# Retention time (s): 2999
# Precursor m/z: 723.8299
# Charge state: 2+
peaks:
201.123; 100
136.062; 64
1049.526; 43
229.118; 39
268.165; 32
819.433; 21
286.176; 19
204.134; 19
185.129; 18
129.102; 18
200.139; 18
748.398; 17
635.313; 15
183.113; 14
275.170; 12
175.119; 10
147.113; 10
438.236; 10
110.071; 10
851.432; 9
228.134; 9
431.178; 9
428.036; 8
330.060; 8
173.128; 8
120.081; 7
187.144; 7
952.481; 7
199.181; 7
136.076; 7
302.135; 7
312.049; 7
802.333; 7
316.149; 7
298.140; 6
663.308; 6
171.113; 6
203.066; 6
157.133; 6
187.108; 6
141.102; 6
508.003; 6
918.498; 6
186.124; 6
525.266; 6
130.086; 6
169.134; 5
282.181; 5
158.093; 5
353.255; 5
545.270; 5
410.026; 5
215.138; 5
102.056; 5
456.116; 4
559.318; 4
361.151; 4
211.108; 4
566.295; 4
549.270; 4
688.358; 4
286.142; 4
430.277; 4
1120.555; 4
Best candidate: DLSDVALS(ph)QYAGK
How sure: 0.99
PTMs: phosphorylation on S8; Explained intensity: 47%; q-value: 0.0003; Source protein: Thiol peroxidase (tpx, A0A2X3ETL5); Protein positions: 61-73; Organism: Klebsiella pneumoniae; Order not fixed by the main ion series: D1-L2, V5-S8
Peak assignments: 129.102 y1-H2O+ | 130.086 y1-NH3+ | 136.076 Y immonium | 147.113 y1+ | 171.113 internal VA | 186.124 y2-H2O+ | 187.108 y2-NH3+ | 201.123 a2+ | 203.066 internal SD | 204.134 y2+ | 211.108 b2-H2O+ | 229.118 b2+ | 275.170 y3+ | 286.142 internal DVA | 298.140 b3-H2O+ | 302.135 internal SDV | 316.149 b3+ | 431.178 b4+ | 438.236 y4+ | 549.270 y5-NH3+ | 566.295 y5+ | 635.313 y6-H3PO4+ | 748.398 y7-H3PO4+ | 819.433 y8-H3PO4+ | 918.498 y9-H3PO4+ | 1120.555 y11-H3PO4+
Probable co-eluting peptide: LATLPTYEEAIAR/2 at m/z 724.39, with 175.119 y1+ | 185.129 b2+ | 286.176 b3+ | 430.277 y4+ | 559.318 y5+ | 688.358 y6+ | 1049.526 y9+

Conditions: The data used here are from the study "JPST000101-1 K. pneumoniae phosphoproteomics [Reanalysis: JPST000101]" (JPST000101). The sample was sourced from Klebsiella pneumoniae. Phosphoproteomics of bacteria using a phosphopeptide enrichment protocol designed to identify over 1000 phosphopeptides from a single bacterial sample, used to define serine/threonine phosphorylation motifs. Conditions of this sample: extract: phosphopeptide enrichment. The protein sample was treated with trypsin for digestion. The instrument was TripleTOF 5600.